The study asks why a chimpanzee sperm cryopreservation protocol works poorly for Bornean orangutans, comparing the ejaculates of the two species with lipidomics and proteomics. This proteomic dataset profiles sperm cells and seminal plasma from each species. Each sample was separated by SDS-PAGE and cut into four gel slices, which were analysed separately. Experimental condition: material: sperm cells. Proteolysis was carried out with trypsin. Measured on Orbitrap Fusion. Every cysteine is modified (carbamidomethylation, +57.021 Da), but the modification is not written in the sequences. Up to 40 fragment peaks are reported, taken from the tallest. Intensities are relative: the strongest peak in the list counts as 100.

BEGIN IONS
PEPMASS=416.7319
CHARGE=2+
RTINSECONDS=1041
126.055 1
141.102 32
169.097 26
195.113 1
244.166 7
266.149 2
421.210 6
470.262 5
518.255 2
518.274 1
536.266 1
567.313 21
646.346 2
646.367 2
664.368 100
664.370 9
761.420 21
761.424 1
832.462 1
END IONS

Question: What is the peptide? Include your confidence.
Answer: APPPPEPK
Conf.: 99%

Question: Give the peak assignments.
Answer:
| m/z | ion |
|---|---|
| 141.102 | a2 |
| 169.097 | b2 |
| 195.113 | PP internal |
| 244.166 | y2 |
| 266.149 | b3 |
| 421.210 | PPPE internal |
| 470.262 | y4 |
| 567.313 | y5 |
| 664.368 | y6 |
| 761.420 | y7 |
| 832.462 | p |

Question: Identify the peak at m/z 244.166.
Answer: m/z 244.166 represents y2, namely the last 2 residues (PK), charge 1+.

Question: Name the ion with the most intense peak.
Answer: m/z 664.368 is labelled y6, which refers to the last 6 residues (PPPEPK), charge 1+.